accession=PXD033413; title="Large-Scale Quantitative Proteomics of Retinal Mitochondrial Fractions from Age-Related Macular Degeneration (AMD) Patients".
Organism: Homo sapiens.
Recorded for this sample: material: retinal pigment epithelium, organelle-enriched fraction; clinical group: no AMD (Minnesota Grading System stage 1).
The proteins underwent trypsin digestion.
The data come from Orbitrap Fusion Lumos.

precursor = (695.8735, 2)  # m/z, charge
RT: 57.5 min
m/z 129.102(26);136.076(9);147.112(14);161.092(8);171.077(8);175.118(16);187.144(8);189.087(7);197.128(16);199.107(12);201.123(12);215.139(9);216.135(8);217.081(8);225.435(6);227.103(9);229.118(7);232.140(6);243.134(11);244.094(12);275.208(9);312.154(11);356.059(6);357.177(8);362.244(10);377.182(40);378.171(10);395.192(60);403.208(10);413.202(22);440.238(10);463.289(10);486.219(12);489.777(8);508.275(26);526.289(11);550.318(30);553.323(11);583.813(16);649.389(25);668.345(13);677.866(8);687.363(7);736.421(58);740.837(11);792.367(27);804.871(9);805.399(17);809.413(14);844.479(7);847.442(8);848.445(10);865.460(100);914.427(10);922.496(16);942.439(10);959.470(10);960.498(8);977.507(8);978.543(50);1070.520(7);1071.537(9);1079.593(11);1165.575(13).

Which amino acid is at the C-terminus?
Lysine [K].

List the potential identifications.
* [-17.0265]-QISTLESVSTSKK [confident, 99%]

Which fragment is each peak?
129.102 y1-H2O; 147.112 y1; 161.092 internal ST-CO; 171.077 internal ST-H2O; 187.144 internal TL-CO; 189.087 internal ST; 197.128 a2; 201.123 internal IS; 215.139 internal TL; 216.135 internal SK; 217.081 internal ES; 243.134 internal LE; 275.208 y2; 312.154 b3; 362.244 y3; 395.192 b4-H2O; 413.202 b4; 463.289 y4; 489.777 y9^2; 508.275 b5-H2O; 526.289 b5; 550.318 y5; 583.813 y11^2; 649.389 y6; 687.363 p-NH3^2; 736.421 y7; 847.442 y8-H2O; 848.445 y8-NH3; 865.460 y8; 978.543 y9; 1079.593 y10

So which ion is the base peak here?
m/z 865.460 corresponds to y8, i.e. the last 8 residues (ESVSTSKK), charge 1+.